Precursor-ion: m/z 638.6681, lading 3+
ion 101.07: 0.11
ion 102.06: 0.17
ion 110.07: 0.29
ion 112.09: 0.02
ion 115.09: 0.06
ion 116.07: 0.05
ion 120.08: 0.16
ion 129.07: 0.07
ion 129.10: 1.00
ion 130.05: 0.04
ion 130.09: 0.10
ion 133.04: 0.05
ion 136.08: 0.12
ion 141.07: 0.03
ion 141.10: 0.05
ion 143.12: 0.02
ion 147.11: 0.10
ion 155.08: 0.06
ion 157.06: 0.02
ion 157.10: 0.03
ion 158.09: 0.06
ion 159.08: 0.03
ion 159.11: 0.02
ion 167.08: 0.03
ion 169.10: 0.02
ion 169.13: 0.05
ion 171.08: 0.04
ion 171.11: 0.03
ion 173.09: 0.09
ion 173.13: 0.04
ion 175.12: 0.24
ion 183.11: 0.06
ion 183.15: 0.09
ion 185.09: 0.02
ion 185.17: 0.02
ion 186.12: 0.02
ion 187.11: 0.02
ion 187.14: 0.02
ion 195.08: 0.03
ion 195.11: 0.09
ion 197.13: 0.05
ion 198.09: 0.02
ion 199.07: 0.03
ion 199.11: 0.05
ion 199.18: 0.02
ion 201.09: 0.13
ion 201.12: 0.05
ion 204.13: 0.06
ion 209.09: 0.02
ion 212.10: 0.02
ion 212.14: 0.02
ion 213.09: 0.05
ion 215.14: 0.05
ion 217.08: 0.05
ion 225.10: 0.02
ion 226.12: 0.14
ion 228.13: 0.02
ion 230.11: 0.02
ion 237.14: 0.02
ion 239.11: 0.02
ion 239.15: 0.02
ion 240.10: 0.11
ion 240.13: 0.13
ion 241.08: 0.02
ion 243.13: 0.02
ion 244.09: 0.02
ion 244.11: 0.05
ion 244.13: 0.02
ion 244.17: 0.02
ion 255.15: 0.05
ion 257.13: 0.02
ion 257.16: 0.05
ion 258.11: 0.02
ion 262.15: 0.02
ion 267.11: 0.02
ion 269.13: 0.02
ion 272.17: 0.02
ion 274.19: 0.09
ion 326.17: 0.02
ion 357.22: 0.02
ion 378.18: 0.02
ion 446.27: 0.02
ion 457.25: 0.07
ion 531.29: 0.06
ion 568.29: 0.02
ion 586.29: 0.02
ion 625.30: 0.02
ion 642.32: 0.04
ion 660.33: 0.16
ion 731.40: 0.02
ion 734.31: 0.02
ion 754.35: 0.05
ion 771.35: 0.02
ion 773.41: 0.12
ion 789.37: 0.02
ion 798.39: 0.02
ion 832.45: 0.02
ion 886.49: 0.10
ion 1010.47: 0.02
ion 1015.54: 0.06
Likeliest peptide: KQQQEEKELLEQEVR 99%
Theoretical neutral mass: 1912.9854 Da; Intensity explained: 27%; Bonds covered: 10 of 14
Fragment assignments: 101.07 = immonium Q, 102.06 = immonium E, 112.09 = immonium R-NH3, 120.08 = b2-H2O^2, 158.09 = y1-NH3, 175.12 = y1, 239.15 = b2-H2O, 240.13 = b2-NH3, 257.16 = b2, 274.19 = y2, 531.29 = y4, 625.30 = b5-NH3, 642.32 = b5, 660.33 = y5, 771.35 = b6, 773.41 = y6, 886.49 = y7, 1010.47 = b8-H2O, 1015.54 = y8

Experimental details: This one is from Homo sapiens. Proteolytic enzyme: trypsin. Tandem mass spectra were obtained by HCD.